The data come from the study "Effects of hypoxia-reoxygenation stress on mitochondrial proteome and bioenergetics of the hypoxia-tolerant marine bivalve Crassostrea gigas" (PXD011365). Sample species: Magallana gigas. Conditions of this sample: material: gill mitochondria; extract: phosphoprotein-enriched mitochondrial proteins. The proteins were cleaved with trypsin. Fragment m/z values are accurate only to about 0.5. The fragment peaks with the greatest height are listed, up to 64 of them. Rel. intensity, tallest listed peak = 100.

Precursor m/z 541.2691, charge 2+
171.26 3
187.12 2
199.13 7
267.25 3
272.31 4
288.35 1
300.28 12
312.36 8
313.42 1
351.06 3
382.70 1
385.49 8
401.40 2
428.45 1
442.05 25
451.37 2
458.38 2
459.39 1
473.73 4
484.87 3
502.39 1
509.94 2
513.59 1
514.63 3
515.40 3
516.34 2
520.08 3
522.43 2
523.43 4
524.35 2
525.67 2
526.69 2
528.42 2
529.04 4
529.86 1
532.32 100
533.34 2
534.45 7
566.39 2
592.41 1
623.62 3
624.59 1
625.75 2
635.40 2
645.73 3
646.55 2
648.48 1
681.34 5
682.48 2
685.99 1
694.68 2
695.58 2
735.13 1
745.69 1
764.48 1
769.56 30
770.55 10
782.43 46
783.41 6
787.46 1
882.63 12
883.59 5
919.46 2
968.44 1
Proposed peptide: LWTDDYLR
Est. probability: 99%
Mods: none
Calculated monoisotopic mass: 1080.5240 Da
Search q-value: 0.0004
Labelled peaks: 272.31 (a2+), 300.28 (b2+), 484.87 (y7++), 532.32 (precursor-H2O++), 681.34 (y5+), 682.48 (y5+ iso1), 782.43 (y6+), 783.41 (y6+ iso1)